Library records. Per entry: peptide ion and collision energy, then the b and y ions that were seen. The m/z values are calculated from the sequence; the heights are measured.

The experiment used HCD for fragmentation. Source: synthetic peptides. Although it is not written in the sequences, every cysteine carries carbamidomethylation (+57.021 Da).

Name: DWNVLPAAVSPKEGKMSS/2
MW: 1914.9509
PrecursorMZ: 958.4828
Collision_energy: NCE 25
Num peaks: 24
302.114 13 b2
416.156 52 b3
509.239 3 y5
515.225 99 b4
628.309 41 b5
638.281 2 y6
644.832 21 y13^2+
701.374 12 y14^2+
725.362 2 b6
750.908 4 y15^2+
807.930 8 y16^2+
862.445 6 b16^2+
863.429 14 y8
867.436 4 b8
900.969 8 y17^2+
905.961 9 b17^2+
950.461 24 y9
966.504 6 b9
1049.530 8 y10
1053.536 3 b10
1120.567 6 y11
1191.604 4 y12
1288.657 100 y13
1401.741 13 y14

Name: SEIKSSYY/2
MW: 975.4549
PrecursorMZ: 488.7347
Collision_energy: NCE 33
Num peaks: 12
182.081 100 y1
217.082 56 b2
330.166 6 b3
345.145 12 y2
458.261 3 b4
519.209 2 y4
545.293 6 b5
632.325 13 b6
647.304 24 y5
760.388 29 y6
795.388 5 b7
889.430 1 y7

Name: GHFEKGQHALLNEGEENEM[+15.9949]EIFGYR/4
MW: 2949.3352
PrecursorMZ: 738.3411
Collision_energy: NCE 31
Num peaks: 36
175.119 26 y1
195.088 45 b2
271.640 2 y4^2+
338.182 7 y2
342.156 13 b3
395.204 54 y3
444.898 2 b12^3+
461.220 4 b8^2+
466.221 5 y7^2+
471.199 9 b4
496.738 15 b9^2+
542.272 100 y4
553.281 21 b10^2+
599.294 4 b5
609.823 17 b11^2+
630.962 4 b17^3+
655.356 40 y5
666.844 22 b12^2+
673.977 11 b18^3+
731.365 20 b13^2+
759.876 16 b14^2+
784.399 51 y6
824.397 32 b15^2+
888.919 22 b16^2+
919.426 2 y23^3+
921.433 8 b8
931.434 20 y7
945.940 11 b17^2+
992.470 7 b9
1010.461 8 b18^2+
1060.477 6 y8
1105.554 6 b10
1148.500 5 b20^2+
1174.520 3 y9
1176.532 4 y20^2+
1218.638 6 b11

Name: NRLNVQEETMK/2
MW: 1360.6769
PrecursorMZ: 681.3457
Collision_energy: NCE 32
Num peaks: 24
147.113 91 y1
271.151 12 b2
278.153 84 y2
299.177 5 b5^2+
363.206 9 b6^2+
379.201 67 y3
384.235 10 b3
427.728 24 b7^2+
492.249 14 b8^2+
498.278 27 b4
508.244 37 y4
542.773 23 b9^2+
597.347 44 b5
624.324 4 y10^2+
637.286 22 y5
725.405 79 b6
765.345 16 y6
854.448 74 b7
864.413 9 y7
978.456 11 y8
983.490 100 b8
1084.538 97 b9
1091.540 17 y9
1215.579 63 b10

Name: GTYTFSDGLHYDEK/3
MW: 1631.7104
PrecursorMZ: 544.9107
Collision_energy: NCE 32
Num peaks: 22
147.113 20 y1
159.076 41 b2
276.155 80 y2
322.140 2 b3
346.156 11 y5^2+
391.182 16 y3
423.187 9 b4
431.209 25 y7^2+
488.722 16 y8^2+
532.238 70 y9^2+
554.246 36 y4
605.772 100 y10^2+
656.296 66 y11^2+
657.288 9 b6
691.305 45 y5
737.828 18 y12^2+
804.389 7 y6
861.410 30 y7
976.437 25 y8
1063.469 73 y9
1210.537 20 y10
1311.585 5 y11

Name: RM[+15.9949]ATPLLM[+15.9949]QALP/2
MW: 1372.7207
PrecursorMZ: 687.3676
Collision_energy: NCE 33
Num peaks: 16
116.071 32 y1
229.155 18 y2
343.686 4 b6^2+
375.181 2 b3
400.228 45 b7^2+
473.746 100 b8^2+
476.229 25 b4
537.775 38 b9^2+
573.294 97 b10^2+
629.836 2 b11^2+
686.365 49 b6
799.449 84 b7
946.485 30 b8
1074.543 2 b9
1145.581 14 b10
1258.665 6 b11

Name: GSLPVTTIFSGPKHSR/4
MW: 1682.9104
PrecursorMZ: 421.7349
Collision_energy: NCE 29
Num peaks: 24
145.061 10 b2
175.119 6 y1
258.145 4 b3
262.151 9 y2
305.831 2 y8^3+
312.682 10 y5^2+
341.193 22 y6^2+
355.198 10 b4
384.709 51 y7^2+
399.210 23 y3
454.266 4 b5
458.243 100 y8^2+
476.265 8 y13^3+
514.785 41 y9^2+
527.305 5 y4
565.309 35 y10^2+
615.833 56 y11^2+
624.358 15 y5
656.361 6 b7
665.367 14 y12^2+
681.379 27 y6
768.411 38 y7
915.480 33 y8
1028.564 5 y9

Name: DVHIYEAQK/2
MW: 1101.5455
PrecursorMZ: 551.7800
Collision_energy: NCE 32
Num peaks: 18
147.113 20 y1
215.103 2 b2
275.171 7 y2
346.208 16 y3
352.162 74 b3
379.179 1 b6^2+
414.698 2 b7^2+
444.732 100 y7^2+
465.246 25 b4
475.251 8 y4
494.267 12 y8^2+
628.309 9 b5
638.314 47 y5
751.398 45 y6
757.352 17 b6
828.389 13 b7
888.457 13 y7
956.447 3 b8